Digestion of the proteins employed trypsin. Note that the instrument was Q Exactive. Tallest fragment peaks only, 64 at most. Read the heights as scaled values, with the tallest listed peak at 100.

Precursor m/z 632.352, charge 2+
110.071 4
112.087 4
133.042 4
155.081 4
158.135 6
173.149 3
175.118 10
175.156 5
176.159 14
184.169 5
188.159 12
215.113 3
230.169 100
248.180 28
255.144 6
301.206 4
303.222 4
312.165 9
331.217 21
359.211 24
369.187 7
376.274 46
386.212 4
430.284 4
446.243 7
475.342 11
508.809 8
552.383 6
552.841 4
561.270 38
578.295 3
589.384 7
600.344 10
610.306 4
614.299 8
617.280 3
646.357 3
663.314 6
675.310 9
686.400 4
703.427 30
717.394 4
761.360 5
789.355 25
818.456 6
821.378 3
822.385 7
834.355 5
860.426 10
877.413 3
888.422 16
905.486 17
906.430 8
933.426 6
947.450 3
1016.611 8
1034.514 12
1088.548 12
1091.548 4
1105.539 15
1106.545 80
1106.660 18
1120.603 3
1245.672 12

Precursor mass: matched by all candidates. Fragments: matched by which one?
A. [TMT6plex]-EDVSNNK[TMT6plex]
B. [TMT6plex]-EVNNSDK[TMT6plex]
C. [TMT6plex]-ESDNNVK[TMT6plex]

The answer is C. b and y ion matches: 4 for A, 4 for B and 12 for C.

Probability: 99%
Fragment matches: y1 (376.27), y2 (475.34), y3 (589.38), y4 (703.43), y5 (818.46), y6 (905.49), b1 (359.21), b2 (446.24), b3 (561.27), b4 (675.31), b5 (789.36), b6 (888.42), y4-NH3 (686.40), a1 (331.22), a5 (761.36), a6 (860.43), cleaved tag (230.17)